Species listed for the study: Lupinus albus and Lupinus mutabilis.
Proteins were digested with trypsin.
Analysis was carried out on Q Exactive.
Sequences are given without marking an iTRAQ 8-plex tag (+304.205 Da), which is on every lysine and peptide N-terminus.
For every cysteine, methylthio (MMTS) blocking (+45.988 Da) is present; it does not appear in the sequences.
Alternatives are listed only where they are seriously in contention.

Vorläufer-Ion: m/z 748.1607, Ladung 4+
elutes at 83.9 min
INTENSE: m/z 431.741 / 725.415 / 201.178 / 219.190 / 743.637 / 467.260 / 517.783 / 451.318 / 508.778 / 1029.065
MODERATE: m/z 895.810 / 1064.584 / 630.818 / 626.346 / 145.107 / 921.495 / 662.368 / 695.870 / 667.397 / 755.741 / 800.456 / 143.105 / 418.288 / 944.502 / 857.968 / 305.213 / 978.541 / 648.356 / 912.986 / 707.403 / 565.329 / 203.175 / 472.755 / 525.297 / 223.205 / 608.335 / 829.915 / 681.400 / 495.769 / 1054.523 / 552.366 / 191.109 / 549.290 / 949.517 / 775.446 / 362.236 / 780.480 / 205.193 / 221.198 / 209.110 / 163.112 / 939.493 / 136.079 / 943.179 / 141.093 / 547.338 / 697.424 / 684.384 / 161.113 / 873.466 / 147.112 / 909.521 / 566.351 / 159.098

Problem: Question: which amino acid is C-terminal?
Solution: That is lysine (K).

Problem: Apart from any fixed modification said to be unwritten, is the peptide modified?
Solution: No modification to report.

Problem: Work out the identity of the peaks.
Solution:
mz,ion
431.741,b5(2+)
725.415,b4
467.260,b6(2+)
517.783,b7(2+)
451.318,y1
508.778,b7-18(2+)
1029.065,y12(2+)
1064.584,y13(2+)
626.346,b3
695.870,b10(2+)
755.741,y14(3+)
800.456,y8(2+)
857.968,y9(2+)
305.213,tag ion
978.541,y11(2+)
912.986,y10-18(2+)
707.403,b4-18
525.297,b2
608.335,b3-18
1054.523,y6
552.366,y2
362.236,b1
939.493,y5
697.424,a4
684.384,b13(3+)

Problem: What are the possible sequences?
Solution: GYTVHATIQDLKDEEETK - near certain

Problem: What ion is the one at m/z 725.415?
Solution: That peak, m/z 725.415, is b4: the first 4 residues (GYTV), charge 1+.